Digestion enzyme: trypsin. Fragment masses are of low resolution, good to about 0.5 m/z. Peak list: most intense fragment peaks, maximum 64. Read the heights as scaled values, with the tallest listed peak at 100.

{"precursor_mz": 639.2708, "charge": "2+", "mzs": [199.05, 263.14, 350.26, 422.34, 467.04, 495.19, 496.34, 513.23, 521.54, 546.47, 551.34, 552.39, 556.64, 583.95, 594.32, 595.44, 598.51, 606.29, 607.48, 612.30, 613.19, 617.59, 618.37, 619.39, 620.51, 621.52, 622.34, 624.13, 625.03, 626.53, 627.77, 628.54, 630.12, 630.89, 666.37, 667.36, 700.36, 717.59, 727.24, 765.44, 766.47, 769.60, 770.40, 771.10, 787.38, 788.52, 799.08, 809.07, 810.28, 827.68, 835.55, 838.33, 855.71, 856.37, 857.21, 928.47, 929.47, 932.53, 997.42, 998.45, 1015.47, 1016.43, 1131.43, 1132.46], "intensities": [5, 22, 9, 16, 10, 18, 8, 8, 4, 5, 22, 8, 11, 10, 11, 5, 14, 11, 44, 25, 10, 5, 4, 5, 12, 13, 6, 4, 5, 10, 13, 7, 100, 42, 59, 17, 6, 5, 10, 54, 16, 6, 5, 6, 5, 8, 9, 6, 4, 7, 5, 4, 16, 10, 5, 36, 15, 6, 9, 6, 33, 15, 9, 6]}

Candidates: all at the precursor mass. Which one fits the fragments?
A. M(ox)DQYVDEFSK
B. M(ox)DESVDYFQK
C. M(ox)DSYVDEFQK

C, sequence M(ox)DSYVDEFQK.

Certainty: 99%
Annotated peaks: 263.14 [b2], 350.26 [b3], 422.34 [y3], 495.19 [b4-H2O], 496.34 [b4-H2O 13C], 513.23 [b4], 551.34 [y4], 552.39 [y4 13C], 594.32 [b5-H2O], 595.44 [b5-H2O 13C], 612.30 [b5], 613.19 [b5 13C], 630.12 [precursor-H2O^2], 666.37 [y5], 667.36 [y5 13C], 727.24 [b6], 765.44 [y6], 766.47 [y6 13C], 838.33 [b7-H2O], 856.37 [b7], 857.21 [b7 13C], 928.47 [y7], 929.47 [y7 13C], 997.42 [y8-H2O], 1015.47 [y8], 1016.43 [y8 13C], 1131.43 [b9], 1132.46 [b9 13C]